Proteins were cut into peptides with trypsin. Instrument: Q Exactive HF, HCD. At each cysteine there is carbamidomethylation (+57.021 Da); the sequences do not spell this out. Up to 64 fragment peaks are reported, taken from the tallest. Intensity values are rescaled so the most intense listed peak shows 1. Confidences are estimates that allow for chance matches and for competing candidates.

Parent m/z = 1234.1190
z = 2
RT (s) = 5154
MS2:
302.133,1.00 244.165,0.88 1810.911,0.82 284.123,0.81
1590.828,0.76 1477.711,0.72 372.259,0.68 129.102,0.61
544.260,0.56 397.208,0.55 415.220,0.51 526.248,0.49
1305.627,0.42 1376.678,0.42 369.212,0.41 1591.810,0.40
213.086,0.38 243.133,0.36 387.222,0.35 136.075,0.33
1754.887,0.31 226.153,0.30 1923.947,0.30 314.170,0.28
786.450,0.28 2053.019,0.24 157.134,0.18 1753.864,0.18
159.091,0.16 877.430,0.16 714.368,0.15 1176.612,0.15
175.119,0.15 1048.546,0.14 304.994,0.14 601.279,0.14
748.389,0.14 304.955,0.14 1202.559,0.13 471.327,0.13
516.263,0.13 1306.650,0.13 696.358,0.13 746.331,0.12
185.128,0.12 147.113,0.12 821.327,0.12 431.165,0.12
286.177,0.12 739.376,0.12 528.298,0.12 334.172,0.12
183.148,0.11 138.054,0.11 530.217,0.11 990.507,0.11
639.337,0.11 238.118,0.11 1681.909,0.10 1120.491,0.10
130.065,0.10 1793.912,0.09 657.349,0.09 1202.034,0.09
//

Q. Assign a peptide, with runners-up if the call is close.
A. ETAIELGYLTAEQFDEWVKPK (confidence 0.99)

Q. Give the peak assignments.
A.
y1-H2O 129.102
imm. Y 136.075
y1 147.113
int AI-CO 157.134
imm. W 159.091
int AI 185.128
b2-H2O 213.086
y2-H2O 226.153
int IE 243.133
y2 244.165
b3-H2O 284.123
int TAI 286.177
b3 302.133
int AIE 314.170
y3 372.259
a4 387.222
b4-H2O 397.208
b4 415.220
y4 471.327
a5 516.263
b5-H2O 526.248
b5 544.260
b6-H2O 639.337
b6 657.349
b7-H2O 696.358
b7 714.368
y12^2 739.376
y6 786.450
b8 877.430
b9 990.507
y8 1048.546
y9 1176.612
y10 1305.627
y11 1376.678
y12 1477.711
y13 1590.828
y14 1753.864
y15 1810.911
y16 1923.947
y17 2053.019

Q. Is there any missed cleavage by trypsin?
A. No site was missed.

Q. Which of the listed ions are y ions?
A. y1, y2, y3, y4, y6, y8, y9, y10, y11, y12, y13, y14, y15, y16 and y17.